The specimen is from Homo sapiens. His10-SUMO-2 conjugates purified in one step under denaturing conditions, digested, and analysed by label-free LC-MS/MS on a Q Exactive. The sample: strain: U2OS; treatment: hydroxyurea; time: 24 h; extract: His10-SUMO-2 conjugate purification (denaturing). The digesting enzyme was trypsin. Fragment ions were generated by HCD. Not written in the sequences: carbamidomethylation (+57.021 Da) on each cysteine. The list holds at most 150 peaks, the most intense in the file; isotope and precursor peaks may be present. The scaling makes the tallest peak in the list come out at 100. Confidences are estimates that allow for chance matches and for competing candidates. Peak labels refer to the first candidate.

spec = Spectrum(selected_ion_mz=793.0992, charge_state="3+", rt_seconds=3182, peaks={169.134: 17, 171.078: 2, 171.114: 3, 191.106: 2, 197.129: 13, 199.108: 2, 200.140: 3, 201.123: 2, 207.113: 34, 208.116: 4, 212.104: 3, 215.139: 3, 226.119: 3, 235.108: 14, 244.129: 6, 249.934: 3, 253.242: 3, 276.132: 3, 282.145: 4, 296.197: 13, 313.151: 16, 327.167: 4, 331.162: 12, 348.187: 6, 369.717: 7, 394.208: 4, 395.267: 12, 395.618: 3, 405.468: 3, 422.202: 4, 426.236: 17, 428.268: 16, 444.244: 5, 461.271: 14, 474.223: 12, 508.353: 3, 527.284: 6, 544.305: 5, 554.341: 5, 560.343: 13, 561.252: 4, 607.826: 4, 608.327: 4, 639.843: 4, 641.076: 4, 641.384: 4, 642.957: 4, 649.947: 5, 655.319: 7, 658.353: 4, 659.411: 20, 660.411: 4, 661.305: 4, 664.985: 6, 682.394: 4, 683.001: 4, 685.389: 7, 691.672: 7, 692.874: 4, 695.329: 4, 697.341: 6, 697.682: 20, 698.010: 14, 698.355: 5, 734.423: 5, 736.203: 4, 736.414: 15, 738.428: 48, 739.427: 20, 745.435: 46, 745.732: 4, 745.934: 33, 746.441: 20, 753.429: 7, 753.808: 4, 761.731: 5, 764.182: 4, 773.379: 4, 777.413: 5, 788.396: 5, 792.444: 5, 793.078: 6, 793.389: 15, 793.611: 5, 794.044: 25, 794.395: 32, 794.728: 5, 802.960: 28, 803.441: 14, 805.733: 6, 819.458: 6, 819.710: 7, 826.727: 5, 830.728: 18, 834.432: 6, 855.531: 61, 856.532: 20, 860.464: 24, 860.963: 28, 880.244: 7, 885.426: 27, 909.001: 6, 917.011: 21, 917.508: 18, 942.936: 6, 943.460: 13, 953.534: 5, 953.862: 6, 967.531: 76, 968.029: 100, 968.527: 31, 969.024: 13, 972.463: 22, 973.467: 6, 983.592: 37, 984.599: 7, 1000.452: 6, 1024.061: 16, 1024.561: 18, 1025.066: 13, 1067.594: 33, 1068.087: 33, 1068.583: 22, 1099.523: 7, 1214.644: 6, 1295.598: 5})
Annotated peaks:
- 226.119: b3-H2O
- 244.129: b3
- 282.145: PSP internal
- 313.151: b4-H2O
- 331.162: b4
- 369.717: y7 2+
- 426.236: b5-H2O
- 444.244: b5
- 527.284: b6-H2O
- 554.341: y5
- 641.384: y6
- 698.355: b14-NH3 2+
- 738.428: y7
- 739.427: y7 isotope
- 745.435: y14 2+
- 745.934: y14 2+ isotope
- 746.441: y14 2+ 2nd isotope
- 802.960: y15 2+
- 860.464: y16 2+
- 860.963: y16 2+ isotope
- 917.011: y17 2+
- 917.508: y17 2+ isotope
- 967.531: y18 2+
- 968.029: y18 2+ isotope
- 968.527: y18 2+ 2nd isotope
- 969.024: y18 2+ 3rd isotope
- 1024.061: y19 2+
- 1024.561: y19 2+ isotope
- 1025.066: y19 2+ 2nd isotope
- 1067.594: y20 2+
- 1068.087: y20 2+ isotope
- 1068.583: y20 2+ 2nd isotope
Interpretation: SGVSITIDDPVRTAQVPSPPRGK, probability 90%
PTMs: none
Chemical formula: C102H173N31O34
Calculated mass: 2376.2761 Da
Protein: Apoptotic chromatin condensation inducer in the nucleus (ACIN1, Q9UKV3)
Position in protein: 987-1009
Taxon: Homo sapiens